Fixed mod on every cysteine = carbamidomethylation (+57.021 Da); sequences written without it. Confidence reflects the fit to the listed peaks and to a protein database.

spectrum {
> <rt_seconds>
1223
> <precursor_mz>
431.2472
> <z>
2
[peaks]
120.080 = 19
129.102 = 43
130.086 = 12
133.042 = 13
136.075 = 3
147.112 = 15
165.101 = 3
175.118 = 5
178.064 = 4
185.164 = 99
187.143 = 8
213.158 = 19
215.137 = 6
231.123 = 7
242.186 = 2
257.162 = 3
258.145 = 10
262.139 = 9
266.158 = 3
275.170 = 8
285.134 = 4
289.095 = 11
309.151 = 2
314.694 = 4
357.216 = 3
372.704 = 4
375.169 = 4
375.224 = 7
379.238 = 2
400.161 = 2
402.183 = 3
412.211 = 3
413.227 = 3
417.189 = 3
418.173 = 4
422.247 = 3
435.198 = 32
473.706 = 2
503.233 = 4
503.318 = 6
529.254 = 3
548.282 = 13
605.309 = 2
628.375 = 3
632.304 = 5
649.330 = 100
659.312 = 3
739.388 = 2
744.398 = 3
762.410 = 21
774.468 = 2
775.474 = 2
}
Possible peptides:
1) VITLCQK (very strong)
Precursor mass error: +1.0 ppm; Bond coverage: 6 of 6; Taxon: Caenorhabditis elegans; Measured neutral mass: 860.480 Da; Residues whose order the peaks leave open: none
Marked peaks:
* 129.102 = y1-18
* 130.086 = y1-17
* 133.042 = immonium C(cam)
* 147.112 = y1
* 185.164 = a2
* 187.143 = internal IT-28
* 213.158 = b2
* 215.137 = internal IT
* 258.145 = y2-17
* 275.170 = y2
* 289.095 = internal CQ
* 372.704 = y6-18^2
* 375.169 = internal TLC
* 417.189 = y3-18
* 418.173 = y3-17
* 435.198 = y3
* 548.282 = y4
* 632.304 = y5-17
* 649.330 = y5
* 744.398 = y6-18
* 762.410 = y6

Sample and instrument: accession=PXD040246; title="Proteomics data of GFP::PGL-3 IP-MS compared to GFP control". The sample was prepared from Caenorhabditis elegans. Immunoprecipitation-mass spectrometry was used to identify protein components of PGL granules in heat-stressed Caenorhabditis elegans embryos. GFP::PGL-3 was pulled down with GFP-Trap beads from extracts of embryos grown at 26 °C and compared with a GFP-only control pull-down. Conditions of this sample: material: embryos; treatment: heat stress (26 °C); extract: GFP-Trap immunoprecipitation. Proteins were digested with trypsin. Recorded with HCD fragmentation (instrument: Orbitrap Exploris 480).